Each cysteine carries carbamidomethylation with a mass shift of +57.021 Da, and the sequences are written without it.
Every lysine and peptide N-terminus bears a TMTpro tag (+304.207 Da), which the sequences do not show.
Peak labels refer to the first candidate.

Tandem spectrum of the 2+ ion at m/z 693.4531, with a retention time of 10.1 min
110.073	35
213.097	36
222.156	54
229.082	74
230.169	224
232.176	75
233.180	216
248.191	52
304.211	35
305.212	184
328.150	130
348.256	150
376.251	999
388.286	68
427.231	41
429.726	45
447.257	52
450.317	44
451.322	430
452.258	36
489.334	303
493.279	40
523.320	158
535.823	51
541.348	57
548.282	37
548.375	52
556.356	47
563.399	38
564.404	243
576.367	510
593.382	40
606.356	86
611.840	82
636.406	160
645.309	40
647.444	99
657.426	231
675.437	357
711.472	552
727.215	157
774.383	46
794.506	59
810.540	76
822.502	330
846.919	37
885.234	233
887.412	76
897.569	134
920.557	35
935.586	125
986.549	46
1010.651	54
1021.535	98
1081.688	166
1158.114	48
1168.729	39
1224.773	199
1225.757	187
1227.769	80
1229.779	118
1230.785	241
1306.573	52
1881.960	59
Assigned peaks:
ion	m/z
y1 +K	451.322
y2 +I	564.404
y3 +F	711.472
y4 +V	810.540
y5 +S	897.569
y6 +I	1010.651
b1 +A	376.251
b2 +I	489.334
b3 +S	576.367
b4 +V	675.437
b5 +F	822.502
b6 +I	935.586
b4-H2O	657.426
a1	348.256
a3	548.375
a4	647.444
a5	794.506
internal ISVF	447.257
cleaved tag	305.212
Hits:
- AISVFIK	low, 50%
- ALSVFIK	low, 50%
These differ only by I and L, which have the same mass.
Neutral mass: 1384.892 Da

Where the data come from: The biological material was derived from Homo sapiens. Sample conditions: run type: fraction series; material: spinal cord tissue; extract: high-pH reversed-phase peptide fraction; fraction: 43. Digested with trypsin. Tandem mass spectra were obtained on Orbitrap Astral by means of HCD fragmentation.